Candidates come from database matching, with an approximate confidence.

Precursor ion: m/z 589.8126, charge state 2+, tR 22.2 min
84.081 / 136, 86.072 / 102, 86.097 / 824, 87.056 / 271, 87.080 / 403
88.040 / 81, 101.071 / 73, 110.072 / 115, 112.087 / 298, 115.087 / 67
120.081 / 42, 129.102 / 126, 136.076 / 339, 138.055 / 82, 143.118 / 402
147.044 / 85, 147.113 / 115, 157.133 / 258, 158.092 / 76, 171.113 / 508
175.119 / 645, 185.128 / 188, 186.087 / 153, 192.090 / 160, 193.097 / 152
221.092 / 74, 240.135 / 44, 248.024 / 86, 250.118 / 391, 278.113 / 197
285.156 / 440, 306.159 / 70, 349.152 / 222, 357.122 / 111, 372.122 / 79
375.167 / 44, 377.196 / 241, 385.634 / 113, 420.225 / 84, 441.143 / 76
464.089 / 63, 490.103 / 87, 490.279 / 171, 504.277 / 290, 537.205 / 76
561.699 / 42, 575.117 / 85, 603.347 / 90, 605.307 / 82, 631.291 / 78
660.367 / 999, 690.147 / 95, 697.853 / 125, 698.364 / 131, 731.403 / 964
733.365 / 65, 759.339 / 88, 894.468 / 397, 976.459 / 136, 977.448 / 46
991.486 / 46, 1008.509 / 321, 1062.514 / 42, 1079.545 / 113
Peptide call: VANYAGVTVER
Estimated confidence: 99%
Theoretical neutral mass: 1177.6091 Da
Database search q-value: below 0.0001
Species: Caulobacter vibrioides
Measured neutral mass: 1177.611 Da
Residues whose order the peaks leave open: T8-E10
Fragment annotation:
  87.056 immonium N
  112.087 immonium R-NH3
  136.076 immonium Y
  143.118 a(2)
  158.092 y(1)-NH3
  171.113 b(2)
  175.119 y(1)
  186.087 internal-AN
  250.118 internal-NY-CO
  278.113 internal-NY
  285.156 b(3)
  349.152 internal-ANY
  504.277 y(4)
  603.347 y(5)
  660.367 y(6)
  731.403 y(7)
  894.468 y(8)
  991.486 y(9)-NH3
  1008.509 y(9)
  1062.514 y(10)-NH3
  1079.545 y(10)

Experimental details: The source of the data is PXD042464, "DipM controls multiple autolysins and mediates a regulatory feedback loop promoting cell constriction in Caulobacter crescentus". Sample from Caulobacter vibrioides. Formaldehyde-crosslinked cells grown in M2G with xylose were lysed (French press, Triton X-100), anti-FLAG magnetic bead pull-down, on-bead trypsin digestion, C18 cleanup, LC-MS/MS on Q Exactive Plus. The sample: strain: NA1000 derivative; material: cells; extract: anti-FLAG co-immunoprecipitation after formaldehyde crosslinking. Enzyme used for proteolysis: trypsin. Data were collected with HCD fragmentation on Q Exactive Plus.